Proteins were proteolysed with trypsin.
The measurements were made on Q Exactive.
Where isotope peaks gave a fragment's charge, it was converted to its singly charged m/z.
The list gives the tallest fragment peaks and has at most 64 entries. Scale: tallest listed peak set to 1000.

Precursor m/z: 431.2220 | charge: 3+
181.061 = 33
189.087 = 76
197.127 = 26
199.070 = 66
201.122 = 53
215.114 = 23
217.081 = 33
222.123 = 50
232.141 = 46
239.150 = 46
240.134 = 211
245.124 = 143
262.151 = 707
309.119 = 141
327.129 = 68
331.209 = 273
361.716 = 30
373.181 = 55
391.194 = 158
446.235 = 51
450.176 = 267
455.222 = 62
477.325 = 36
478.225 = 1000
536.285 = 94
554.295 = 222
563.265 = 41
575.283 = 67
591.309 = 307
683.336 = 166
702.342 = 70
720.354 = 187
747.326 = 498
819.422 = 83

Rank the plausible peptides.
1. ESQKVELSESR	high

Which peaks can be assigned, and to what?
189.087 is a2 | 199.070 is b2-H2O | 201.122 is LS internal | 217.081 is b2 | 245.124 is y2-NH3 | 262.151 is y2 | 327.129 is b3-H2O | 373.181 is y3-H2O | 391.194 is y3 | 455.222 is b4-H2O | 478.225 is y4 | 554.295 is b5-H2O | 591.309 is y5 | 683.336 is b6-H2O | 702.342 is y6-H2O | 720.354 is y6 | 819.422 is y7

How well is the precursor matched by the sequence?
The theoretical m/z is 431.2211, which gives an error of +2.0 ppm.

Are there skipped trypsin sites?
Total missed: 1 (after K4).

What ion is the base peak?
Ion y4 is the peak at m/z 478.225: the last 4 residues (SESR), charge 1+.